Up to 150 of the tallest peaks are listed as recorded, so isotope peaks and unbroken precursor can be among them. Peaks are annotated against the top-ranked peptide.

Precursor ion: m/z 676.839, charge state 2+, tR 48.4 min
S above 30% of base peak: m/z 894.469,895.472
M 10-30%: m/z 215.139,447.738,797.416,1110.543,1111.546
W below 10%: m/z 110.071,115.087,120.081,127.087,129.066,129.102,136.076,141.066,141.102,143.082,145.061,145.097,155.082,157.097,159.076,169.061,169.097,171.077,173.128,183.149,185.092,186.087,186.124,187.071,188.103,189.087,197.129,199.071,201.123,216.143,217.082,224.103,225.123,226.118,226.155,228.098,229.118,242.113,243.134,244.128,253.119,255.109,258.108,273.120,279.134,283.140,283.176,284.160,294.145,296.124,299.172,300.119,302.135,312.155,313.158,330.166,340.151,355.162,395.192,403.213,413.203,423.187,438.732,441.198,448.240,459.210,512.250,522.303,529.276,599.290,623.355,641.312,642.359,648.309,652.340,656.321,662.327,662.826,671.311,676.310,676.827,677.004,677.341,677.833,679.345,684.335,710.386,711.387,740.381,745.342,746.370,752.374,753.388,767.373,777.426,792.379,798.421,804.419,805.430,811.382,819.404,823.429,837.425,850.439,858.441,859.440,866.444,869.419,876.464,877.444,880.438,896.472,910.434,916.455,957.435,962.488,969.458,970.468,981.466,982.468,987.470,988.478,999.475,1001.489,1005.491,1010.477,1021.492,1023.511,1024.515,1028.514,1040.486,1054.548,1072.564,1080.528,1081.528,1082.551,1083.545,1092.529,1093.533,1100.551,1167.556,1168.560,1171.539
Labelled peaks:
253.119  y2
522.303  y4
623.355  y5
710.386  y6
797.416  y7
894.469  y8
447.738  y8^2
1023.511  y9
1110.543  y10
243.134  b2
330.166  b3
459.210  b4
987.470  b9
1100.551  b10
876.464  y8-H2O
877.444  y8-NH3
438.732  y8-H2O^2
1092.529  y10-H2O
225.123  b2-H2O
312.155  b3-H2O
441.198  b4-H2O
969.458  b9-H2O
1082.551  b10-H2O
215.139  a2
1072.564  a10
157.097  int. PS-CO
171.077  int. ST-H2O
173.128  int. LS-CO
185.092  int. PS
189.087  int. ST
199.071  int. SE-H2O
201.123  int. LS
217.082  int. SE
529.276  int. PSSTR
642.359  int. PSSTRI
136.076  imm. Y
216.143  a2 13C
313.158  b3-H2O 13C
448.240  y8^2 13C
711.387  y6 13C
798.421  y7 13C
895.472  y8 13C
896.472  y8 13C2
970.468  b9-H2O 13C
988.478  b9 13C
1024.515  y9 13C
1083.545  b10-H2O 13C
1093.533  y10-H2O 13C
1111.546  y10 13C
Peptide call: ELSEPSSTRIYA
Confidence: 99%
Calculated monoisotopic mass: 1351.6620 Da; Matched intensity: 67%; Backbone bonds with an ion: 9 of 11; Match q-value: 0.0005; Protein's organism: Homo sapiens; Neutral mass: 1351.663 Da; Order not shown by the fragments: E1-L2, Y11-A12

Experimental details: Species of origin: Homo sapiens. Experimental condition: extract: HLA-I bound peptides (immunoprecipitation). Take into account that no protease digestion was applied to these peptides. Instrument = Orbitrap Fusion Lumos; fragmentation = HCD.